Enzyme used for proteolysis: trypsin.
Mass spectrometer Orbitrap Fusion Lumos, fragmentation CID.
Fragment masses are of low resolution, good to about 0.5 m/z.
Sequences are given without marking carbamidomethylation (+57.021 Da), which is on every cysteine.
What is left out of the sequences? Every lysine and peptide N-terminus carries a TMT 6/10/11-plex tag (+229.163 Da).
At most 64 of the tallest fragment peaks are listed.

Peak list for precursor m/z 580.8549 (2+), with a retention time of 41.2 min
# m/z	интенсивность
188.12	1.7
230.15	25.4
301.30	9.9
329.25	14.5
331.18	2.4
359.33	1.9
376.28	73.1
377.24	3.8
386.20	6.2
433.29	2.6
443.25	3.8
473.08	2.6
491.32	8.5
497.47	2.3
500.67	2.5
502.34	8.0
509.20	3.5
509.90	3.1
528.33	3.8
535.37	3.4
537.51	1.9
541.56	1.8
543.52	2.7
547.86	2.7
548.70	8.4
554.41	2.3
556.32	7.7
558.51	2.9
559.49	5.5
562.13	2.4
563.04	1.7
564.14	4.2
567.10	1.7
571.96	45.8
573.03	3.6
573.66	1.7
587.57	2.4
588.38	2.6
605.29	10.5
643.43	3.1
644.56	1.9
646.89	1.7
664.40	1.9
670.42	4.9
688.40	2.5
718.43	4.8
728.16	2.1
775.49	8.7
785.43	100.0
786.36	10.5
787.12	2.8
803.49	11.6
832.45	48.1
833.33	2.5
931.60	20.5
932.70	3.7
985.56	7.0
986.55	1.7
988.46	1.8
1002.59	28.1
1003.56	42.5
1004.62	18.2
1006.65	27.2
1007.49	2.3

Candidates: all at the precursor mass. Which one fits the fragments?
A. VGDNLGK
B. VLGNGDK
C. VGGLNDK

C, VGGLNDK.

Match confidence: very strong
Fragment ions: a1 (301.30) | b1 (329.25) | y1 (376.28) | y1 13C (377.24) | b2 (386.20) | b3 (443.25) | y2 (491.32) | a4 (528.33) | b4 (556.32) | precursor-H2O++ (571.96) | y3-NH3 (588.38) | y3 (605.29) | b5 (670.42) | y4 (718.43) | y5 (775.49) | b6 (785.43) | b6 13C (786.36) | y6 (832.45) | y6 13C (833.33)